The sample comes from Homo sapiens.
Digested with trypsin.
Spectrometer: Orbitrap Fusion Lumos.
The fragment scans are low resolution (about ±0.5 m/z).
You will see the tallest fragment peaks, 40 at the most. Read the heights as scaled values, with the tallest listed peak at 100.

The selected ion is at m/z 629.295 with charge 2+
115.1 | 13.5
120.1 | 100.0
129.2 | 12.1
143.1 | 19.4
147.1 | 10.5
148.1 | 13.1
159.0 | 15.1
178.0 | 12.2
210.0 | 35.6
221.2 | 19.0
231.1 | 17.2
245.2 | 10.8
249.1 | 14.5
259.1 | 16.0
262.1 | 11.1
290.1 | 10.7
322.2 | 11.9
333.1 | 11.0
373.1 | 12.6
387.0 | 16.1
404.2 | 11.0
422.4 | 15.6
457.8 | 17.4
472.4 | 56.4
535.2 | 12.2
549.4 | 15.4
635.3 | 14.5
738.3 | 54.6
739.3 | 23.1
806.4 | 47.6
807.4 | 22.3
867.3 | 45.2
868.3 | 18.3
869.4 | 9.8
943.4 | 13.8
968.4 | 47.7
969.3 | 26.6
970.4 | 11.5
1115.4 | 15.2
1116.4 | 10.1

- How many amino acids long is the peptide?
  Its length is 11 residues.

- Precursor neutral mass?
  Computed: 1256.575 Da. Method: (m/z − 1.00728) × 2.

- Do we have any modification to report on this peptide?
  Yes (carbamidomethylation on C8).

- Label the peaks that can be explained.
  y4 535.2
y7 806.4
y8 943.4
y8^2 472.4
b2 129.2
immonium W 159.0
y7 13C 807.4

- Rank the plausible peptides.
  1. AGWHGVDC(+57.02)SIR [confident]